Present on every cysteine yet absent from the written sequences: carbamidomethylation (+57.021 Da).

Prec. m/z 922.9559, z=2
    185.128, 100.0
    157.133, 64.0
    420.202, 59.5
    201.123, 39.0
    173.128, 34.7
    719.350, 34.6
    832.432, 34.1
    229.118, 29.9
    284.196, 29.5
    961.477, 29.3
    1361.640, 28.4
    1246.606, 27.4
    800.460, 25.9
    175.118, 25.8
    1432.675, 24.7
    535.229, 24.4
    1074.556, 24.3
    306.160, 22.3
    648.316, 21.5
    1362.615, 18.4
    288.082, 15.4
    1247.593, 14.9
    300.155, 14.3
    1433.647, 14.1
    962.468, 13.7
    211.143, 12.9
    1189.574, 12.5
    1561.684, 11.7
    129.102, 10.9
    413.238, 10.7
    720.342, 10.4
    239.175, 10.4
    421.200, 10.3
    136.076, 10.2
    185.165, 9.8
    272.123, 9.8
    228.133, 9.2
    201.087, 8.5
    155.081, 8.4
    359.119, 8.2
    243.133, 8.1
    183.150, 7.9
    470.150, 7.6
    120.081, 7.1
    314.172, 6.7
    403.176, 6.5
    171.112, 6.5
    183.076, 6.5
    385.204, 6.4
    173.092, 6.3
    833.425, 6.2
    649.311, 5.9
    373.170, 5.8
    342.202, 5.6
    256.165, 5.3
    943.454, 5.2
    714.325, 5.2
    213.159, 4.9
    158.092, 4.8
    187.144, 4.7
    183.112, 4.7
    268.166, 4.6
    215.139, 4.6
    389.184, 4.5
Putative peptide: ALVEAN(+0.98)GDIELAIDNMR 90%
PTMs: deamidation on N6
Monoisotopic mass: 1843.8986 Da
Mass error: -0.7 ppm
Explained intensity: 71%
Protein match: Elongation factor Ts (tsf, B4F2D2)
Protein positions: 26-42
Measured neutral mass: 1843.897 Da
Annotated peaks: a2 (157.133); y1-NH3 (158.092); EA-CO internal (173.092); y1 (175.118); EA-H2O internal (183.076); b2 (185.128); LV-CO internal (185.165); EA internal (201.087); VE-CO internal (201.123); LV internal (213.159); IE-CO internal (215.139); VE internal (229.118); IE internal (243.133); b3 (284.196); N(+0.98)GD internal (288.082); VEA internal (300.155); y2 (306.160); ELA internal (314.172); LVE internal (342.202); AN(+0.98)GD internal (359.119); y3-NH3 (403.176); b4 (413.238); y3 (420.202); y4 (535.229); y5 (648.316); y6 (719.350); y7 (832.432); y8-H2O (943.454); y8 (961.477); y9 (1074.556); y10 (1189.574); y11 (1246.606); y12 (1361.640); y13 (1432.675)

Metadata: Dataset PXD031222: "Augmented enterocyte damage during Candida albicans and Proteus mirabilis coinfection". Species listed for the study: Candida albicans and Proteus mirabilis HI4320. The sample: strain: HI4320; medium: KBM cell culture medium; treatment: none (unconditioned medium); time: 5 h. Enzyme used for proteolysis: trypsin. Data acquired on Q Exactive HF.